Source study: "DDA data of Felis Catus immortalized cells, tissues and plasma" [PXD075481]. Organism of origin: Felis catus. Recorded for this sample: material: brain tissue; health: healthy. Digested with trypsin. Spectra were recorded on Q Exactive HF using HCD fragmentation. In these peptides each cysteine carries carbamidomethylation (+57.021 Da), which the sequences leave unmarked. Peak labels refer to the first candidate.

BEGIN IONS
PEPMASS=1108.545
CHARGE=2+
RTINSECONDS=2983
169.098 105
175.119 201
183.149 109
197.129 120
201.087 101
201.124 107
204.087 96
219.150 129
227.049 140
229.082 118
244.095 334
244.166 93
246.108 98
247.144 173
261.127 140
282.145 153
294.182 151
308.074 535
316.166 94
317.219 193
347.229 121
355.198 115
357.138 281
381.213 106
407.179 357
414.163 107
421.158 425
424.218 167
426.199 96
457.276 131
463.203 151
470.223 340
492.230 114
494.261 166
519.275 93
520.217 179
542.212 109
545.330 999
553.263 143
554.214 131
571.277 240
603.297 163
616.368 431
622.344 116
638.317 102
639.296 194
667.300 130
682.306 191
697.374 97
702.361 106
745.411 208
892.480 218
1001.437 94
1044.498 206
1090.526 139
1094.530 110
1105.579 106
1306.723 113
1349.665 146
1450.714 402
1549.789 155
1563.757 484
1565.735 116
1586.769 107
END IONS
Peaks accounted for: 347.229: y3, 545.330: y5, 616.368: y6, 745.411: y7, 892.480: y8, 1105.579: y10, 1349.665: y12, 1450.714: y13, 1549.789: y14, 247.144: b2, 407.179: b3, 554.214: b4, 667.300: b5, 603.297: b5-CH4SO, 219.150: a2, 421.158: int. CM[Oxidation]L
Peptide call: FVCM[Oxidation]LVTEDNVFEAPTTVK [confident, 99%]
PTMs: oxidation on M4
Bond coverage: 12 of 18
Taxon: Felis catus
Measured neutral mass: 2215.075 Da
Stretches of unproven order: F1-V2, E8-D9, N10-V11, P15-T16, T17-K19